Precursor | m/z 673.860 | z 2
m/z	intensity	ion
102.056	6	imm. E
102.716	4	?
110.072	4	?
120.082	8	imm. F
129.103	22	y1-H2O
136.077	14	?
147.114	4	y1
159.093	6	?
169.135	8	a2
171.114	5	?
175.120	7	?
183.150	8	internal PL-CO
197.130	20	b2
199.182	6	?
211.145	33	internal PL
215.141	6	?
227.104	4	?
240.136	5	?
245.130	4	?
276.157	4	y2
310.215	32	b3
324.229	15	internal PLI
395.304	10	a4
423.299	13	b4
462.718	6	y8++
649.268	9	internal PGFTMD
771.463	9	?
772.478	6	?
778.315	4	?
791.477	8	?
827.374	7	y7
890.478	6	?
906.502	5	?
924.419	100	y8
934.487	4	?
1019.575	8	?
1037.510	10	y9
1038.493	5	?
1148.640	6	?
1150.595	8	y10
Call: VPLIPGFTMDEK
P(correct): 99%
Mods: none; Molecular formula: C62H99N13O18S; Monoisotopic mass: 1345.6952 Da; Matched intensity: 72%; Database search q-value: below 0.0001; From protein: Pyruvate formate-lyase 2-activating enzyme (DEACI_0760, A0A8S0X3I0); Protein positions: 194-205; Organism: Acididesulfobacillus acetoxydans

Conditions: Biological source: Acididesulfobacillus acetoxydans. Recorded for this sample: strain: DSM 29876; material: cells; medium: anoxic basal medium with glycerol and yeast extract; time: mid-exponential phase; treatment: nitrate as electron acceptor (20 mM nitrate). Proteolytic enzyme: trypsin. MS/MS on Orbitrap Exploris 480, fragmentation by HCD.